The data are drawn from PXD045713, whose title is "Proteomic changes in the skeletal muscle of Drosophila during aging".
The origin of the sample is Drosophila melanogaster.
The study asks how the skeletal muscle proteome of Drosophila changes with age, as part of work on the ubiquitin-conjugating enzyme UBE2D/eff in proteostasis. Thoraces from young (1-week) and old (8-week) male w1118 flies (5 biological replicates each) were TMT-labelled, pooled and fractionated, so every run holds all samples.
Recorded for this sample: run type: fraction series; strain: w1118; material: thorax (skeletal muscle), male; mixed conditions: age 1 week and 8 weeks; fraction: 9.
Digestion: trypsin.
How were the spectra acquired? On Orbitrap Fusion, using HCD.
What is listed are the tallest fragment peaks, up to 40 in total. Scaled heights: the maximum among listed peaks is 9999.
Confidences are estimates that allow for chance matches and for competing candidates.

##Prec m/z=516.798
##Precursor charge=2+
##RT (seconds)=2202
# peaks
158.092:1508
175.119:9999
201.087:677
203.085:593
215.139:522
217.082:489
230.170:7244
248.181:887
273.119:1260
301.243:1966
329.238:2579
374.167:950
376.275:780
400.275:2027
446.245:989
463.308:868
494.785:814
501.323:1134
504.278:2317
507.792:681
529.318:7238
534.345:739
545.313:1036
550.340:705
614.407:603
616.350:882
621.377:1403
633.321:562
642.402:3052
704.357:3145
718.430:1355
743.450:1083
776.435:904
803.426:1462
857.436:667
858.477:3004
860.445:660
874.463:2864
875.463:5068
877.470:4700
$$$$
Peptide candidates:
#1 [+229.1629]-VAELTDR	99%
PTMs: a TMT 6/10/11-plex tag on the N-terminus
Chemical formula: C41[13C]4H78N11[15N]O15
Monoisotopic mass: 1031.5814 Da
Explained intensity: 66%
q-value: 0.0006
Protein: Nucleoprotein TPR (Mgtor, A1Z8P9)
Location: 1298-1304
Residues the ladder does not order: none
Ions assigned: 175.119 [y(1)] | 504.278 [y(4)] | 633.321 [y(5)] | 704.357 [y(6)] | 329.238 [b(1)] | 400.275 [b(2)] | 529.318 [b(3)] | 642.402 [b(4)] | 743.450 [b(5)] | 858.477 [b(6)] | 158.092 [y(1)-NH3] | 273.119 [y(2)-NH3] | 374.167 [y(3)-NH3] | 301.243 [a(1)] | 501.323 [a(3)] | 614.407 [a(4)] | 507.792 [precursor-H2O^2+] | 201.087 [internal AE] | 215.139 [internal LT] | 217.082 [internal TD] | 230.170 [tag ion]